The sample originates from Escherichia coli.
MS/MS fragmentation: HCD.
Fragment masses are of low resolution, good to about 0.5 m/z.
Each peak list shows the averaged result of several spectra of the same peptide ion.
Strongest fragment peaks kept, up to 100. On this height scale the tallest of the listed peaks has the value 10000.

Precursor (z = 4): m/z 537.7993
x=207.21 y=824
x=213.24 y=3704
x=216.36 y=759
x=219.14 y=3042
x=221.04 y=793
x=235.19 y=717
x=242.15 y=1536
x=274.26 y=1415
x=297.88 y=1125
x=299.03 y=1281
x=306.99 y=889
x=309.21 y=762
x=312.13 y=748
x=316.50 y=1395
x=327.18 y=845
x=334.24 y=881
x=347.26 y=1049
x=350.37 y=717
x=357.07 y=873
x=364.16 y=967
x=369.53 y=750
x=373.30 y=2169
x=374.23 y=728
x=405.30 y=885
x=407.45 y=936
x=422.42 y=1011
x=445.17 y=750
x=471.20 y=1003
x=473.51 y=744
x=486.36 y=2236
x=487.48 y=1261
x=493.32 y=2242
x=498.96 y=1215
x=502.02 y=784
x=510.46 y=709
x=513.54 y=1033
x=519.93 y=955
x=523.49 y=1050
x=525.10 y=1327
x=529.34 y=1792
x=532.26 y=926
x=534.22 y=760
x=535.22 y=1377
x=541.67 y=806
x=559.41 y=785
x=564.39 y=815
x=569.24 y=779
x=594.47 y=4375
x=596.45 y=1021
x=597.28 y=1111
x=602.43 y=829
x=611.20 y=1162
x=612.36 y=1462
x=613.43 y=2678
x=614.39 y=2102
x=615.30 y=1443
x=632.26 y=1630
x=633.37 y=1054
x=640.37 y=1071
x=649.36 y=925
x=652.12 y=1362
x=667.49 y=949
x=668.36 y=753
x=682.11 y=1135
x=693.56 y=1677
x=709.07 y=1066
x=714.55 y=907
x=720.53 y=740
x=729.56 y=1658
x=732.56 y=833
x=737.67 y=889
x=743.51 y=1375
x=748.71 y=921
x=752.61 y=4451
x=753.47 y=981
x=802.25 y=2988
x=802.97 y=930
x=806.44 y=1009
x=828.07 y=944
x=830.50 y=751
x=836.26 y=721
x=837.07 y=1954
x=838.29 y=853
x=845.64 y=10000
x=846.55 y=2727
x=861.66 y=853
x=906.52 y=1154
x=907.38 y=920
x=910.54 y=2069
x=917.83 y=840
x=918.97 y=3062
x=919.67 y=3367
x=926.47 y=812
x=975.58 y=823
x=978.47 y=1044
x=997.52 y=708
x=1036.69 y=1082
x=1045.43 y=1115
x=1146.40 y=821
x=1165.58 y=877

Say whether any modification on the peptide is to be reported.
Yes - a heavy SILAC label on L17.

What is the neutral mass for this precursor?
Taking the proton mass 1.00728 off the m/z and then multiplying by 4 gives 2147.168 Da.

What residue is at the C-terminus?
That is arginine (R).

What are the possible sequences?
IVVFSVSNHEEDVVTAL(+6)KR
Chance of being right: 99%

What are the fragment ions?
{"b2": 213.24, "y5 2+": 297.88, "y3": 422.42, "y4": 493.32, "y13 3+": 502.02, "y5": 594.47, "y11 2+": 652.12, "y6": 693.56, "y12 2+": 709.07, "b7": 732.56, "y13 2+": 752.61, "y14 2+": 802.25, "y15 2+": 845.64, "y16 2+": 918.97, "y9": 1036.69}

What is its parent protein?
Nitrate/nitrite response regulator protein NarL (narL, P0AF28), residues 83 to 101.

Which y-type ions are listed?
y3, y4, y5, y6, y9, y11, y12, y13, y14, y15 and y16.